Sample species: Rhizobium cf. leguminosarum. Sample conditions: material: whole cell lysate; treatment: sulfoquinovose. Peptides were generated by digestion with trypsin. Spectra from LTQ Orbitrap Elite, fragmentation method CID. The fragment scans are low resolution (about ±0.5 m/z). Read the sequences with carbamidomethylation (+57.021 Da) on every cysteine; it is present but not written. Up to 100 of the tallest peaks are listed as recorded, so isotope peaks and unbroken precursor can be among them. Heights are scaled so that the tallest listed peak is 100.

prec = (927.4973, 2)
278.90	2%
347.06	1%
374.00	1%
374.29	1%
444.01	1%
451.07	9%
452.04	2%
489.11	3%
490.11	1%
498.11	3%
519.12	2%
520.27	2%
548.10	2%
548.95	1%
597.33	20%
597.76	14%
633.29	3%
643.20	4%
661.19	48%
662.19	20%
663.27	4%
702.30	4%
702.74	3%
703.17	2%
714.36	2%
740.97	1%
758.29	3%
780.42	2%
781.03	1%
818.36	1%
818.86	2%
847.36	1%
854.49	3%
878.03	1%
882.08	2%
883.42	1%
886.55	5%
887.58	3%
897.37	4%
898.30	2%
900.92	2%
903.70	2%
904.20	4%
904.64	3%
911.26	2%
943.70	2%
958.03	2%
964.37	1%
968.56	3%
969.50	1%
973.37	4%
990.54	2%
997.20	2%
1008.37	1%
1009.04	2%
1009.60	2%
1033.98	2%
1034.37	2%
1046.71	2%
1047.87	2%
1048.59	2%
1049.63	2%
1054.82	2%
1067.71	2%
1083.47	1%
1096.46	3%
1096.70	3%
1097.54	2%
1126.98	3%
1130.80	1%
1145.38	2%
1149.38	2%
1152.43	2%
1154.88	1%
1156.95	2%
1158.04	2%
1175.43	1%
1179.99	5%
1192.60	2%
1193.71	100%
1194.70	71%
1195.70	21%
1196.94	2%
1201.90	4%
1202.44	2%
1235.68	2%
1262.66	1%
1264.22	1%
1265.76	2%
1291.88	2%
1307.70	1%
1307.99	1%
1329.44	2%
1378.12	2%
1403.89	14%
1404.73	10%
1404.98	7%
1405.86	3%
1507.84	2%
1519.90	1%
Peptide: YDGDPIPPILALEIAEK
Assignment confidence: near certain, 99%
Formula: C86H136N18O27
Mass error: -1.2 ppm
Share of listed intensity explained: 63%
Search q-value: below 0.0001
Order not shown by the fragments: Y1-D4, P8-I9, L10-A11, L12-K17
Peaks accounted for:
1193.71 y11+
1194.70 y11+ 13C
661.19 b6+
662.19 b6+ 13C
597.33 y11++
1403.89 y13+
1404.73 y13+ 13C
451.07 b4+
886.55 y8+
702.30 y6+
643.20 b6-H2O+
1096.70 y10+
758.29 b7+
633.29 a6+
887.58 y8+ 13C
968.56 b9+
548.10 b5+
452.04 b4+ 13C
1097.54 y10+ 13C
969.50 b9+ 13C